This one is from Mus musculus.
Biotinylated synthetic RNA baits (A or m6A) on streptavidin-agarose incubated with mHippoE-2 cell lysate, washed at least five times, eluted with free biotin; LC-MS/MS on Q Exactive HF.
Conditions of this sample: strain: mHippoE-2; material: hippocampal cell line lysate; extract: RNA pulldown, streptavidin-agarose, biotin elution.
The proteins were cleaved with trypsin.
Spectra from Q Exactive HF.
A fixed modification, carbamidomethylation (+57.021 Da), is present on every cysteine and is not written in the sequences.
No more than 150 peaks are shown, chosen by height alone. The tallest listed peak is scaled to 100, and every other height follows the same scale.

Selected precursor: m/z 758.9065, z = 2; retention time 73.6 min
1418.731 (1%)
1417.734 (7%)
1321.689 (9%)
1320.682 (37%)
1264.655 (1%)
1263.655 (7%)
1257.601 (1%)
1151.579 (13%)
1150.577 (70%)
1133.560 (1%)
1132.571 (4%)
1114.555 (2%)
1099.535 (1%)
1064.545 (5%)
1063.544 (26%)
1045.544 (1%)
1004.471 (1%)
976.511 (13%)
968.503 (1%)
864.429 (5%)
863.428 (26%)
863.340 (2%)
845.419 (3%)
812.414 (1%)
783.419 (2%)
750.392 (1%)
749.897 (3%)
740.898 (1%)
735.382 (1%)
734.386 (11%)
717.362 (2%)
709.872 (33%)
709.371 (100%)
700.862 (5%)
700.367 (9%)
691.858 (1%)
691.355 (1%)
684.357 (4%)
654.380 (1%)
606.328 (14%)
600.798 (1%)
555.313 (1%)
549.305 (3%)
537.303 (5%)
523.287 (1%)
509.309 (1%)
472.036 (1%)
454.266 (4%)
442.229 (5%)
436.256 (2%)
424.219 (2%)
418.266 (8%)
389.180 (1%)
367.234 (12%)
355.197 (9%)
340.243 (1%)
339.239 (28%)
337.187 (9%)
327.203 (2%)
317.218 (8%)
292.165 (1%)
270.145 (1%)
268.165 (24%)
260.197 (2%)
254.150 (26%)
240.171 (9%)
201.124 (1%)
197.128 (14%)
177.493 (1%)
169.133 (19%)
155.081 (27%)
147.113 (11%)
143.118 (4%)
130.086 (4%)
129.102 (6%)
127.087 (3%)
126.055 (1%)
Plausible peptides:
- VPGISSIEQGMTGLK [99%]
Modifications: none
Elemental formula: C65H113N17O22S
Theoretical neutral mass: 1515.7967 Da
Precursor mass error: +1.2 ppm
Intensity explained: 92%
Measured neutral mass: 1515.798 Da
Order not fixed by the main ion series: none
Explained peaks:
* 147.113 = y1 +K
* 260.197 = y2 +L
* 317.218 = y3 +G
* 418.266 = y4 +T
* 549.305 = y5 +M
* 606.328 = y6 +G
* 734.386 = y7 +Q
* 863.428 = y8 +E
* 976.511 = y9 +I
* 1063.544 = y10 +S
* 1150.577 = y11 +S
* 1263.655 = y12 +I
* 1320.682 = y13 +G
* 1417.734 = y14 +P
* 709.371 = y14²⁺
* 197.128 = b2 +VP
* 254.150 = b3 +G
* 367.234 = b4 +I
* 454.266 = b5 +S
* 654.380 = b7 +SI
* 783.419 = b8 +E
* 968.503 = b10 +QG
* 1099.535 = b11 +M
* 129.102 = y1-H2O
* 130.086 = y1-NH3
* 717.362 = y7-NH3
* 845.419 = y8-H2O
* 1132.571 = y11-H2O
* 1133.560 = y11-NH3
* 700.367 = y14-H2O²⁺
* 436.256 = b5-H2O
* 523.287 = b6-H2O
* 169.133 = a2
* 339.239 = a4
* 749.897 = precursor-H2O²⁺
* 127.087 = int(PG-CO)
* 155.081 = int(PG)
* 201.124 = int(IS)
* 268.165 = int(PGI)
* 355.197 = int(PGIS)
* 442.229 = int(PGISS)
* 555.313 = int(PGISSI)
* 340.243 = a4 iso1
* 700.862 = y14-H2O²⁺ iso1
* 709.872 = y14²⁺ iso1
* 735.382 = y7 iso1
* 864.429 = y8 iso1
* 1064.545 = y10 iso1
* 1151.579 = y11 iso1
* 1264.655 = y12 iso1
* 1321.689 = y13 iso1
* 1418.731 = y14 iso1